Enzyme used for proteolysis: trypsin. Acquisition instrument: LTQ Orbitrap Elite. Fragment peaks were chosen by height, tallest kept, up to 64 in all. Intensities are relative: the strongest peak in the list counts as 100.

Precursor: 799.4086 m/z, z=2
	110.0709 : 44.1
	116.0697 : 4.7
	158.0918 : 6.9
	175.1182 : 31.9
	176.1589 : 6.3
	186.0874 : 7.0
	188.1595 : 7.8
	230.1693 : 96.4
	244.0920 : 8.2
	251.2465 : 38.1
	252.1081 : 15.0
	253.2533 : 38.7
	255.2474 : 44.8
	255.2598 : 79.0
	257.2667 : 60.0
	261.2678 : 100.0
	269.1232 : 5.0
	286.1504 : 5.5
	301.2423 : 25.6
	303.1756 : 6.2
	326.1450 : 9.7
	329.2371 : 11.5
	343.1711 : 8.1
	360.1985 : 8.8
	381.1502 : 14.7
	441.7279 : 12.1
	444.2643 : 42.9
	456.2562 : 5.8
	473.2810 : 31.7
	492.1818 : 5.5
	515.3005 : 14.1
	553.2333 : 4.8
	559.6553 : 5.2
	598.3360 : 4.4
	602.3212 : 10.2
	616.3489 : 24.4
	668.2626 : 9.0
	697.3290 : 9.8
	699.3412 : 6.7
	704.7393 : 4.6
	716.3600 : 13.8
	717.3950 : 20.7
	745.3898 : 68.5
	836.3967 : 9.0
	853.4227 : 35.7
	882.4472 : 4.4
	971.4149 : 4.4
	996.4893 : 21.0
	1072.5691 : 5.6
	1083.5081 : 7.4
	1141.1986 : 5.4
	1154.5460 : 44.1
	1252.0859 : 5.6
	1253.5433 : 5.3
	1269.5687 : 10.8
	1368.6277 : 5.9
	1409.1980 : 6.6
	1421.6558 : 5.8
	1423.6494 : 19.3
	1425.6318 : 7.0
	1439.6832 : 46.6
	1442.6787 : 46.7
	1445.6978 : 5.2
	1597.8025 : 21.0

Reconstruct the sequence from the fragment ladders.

Precursor m/z 799.4086, charge 2+, neutral mass 1596.803 Da.

The y series is read from the C-terminus and starts from water plus a proton (19.018):
y1 175.1182: +156.1004 = R
y2 303.1756: +128.0574 = Q
y3 360.1985: +57.0229 = G
y4 473.2810: +113.0825 = L/I
y5 602.3212: +129.0402 = E
y6 716.3600: +114.0388 = N
y7 853.4227: +137.0627 = H
y9 1083.5081: +230.0854 = tentatively E + T, order unknown
y10 1154.5460: +71.0379 = A
y11 1269.5687: +115.0227 = D
The whole peptide (MH+) lies 328.24 above the last y ion, matching V with the terminal +229.16

The b ions, taken from the N-terminus, build up from a proton (1.007):
b1 329.2371: +328.2298 = V with the terminal +229.16
b2 444.2643: +115.0272 = D
b3 515.3005: +71.0362 = A
b4 616.3489: +101.0484 = T
b5 745.3898: +129.0409 = E
b6 882.4472: +137.0574 = H
b7 996.4893: +114.0421 = N

We match the spectrum to [TMT6plex]-VDATEHNELGQR, calculated mass 1596.806 Da. Note that the steps do not separate L from I.

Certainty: 0.99
Peaks accounted for: {"110.0709": "H immonium", "158.0918": "y1-NH3", "175.1182": "y1", "230.1693": "intact tag", "286.1504": "y2-NH3", "301.2423": "a1", "303.1756": "y2", "329.2371": "b1", "343.1711": "y3-NH3", "360.1985": "y3", "381.1502": "internal-EHN", "441.7279": "b6++", "444.2643": "b2", "456.2562": "y4-NH3", "473.2810": "y4", "515.3005": "b3", "598.3360": "b4-H2O", "602.3212": "y5", "616.3489": "b4", "699.3412": "y6-NH3", "716.3600": "y6", "717.3950": "a5", "745.3898": "b5", "836.3967": "y7-NH3", "853.4227": "y7", "882.4472": "b6", "996.4893": "b7", "1083.5081": "y9", "1154.5460": "y10", "1269.5687": "y11", "1597.8025": "prec"}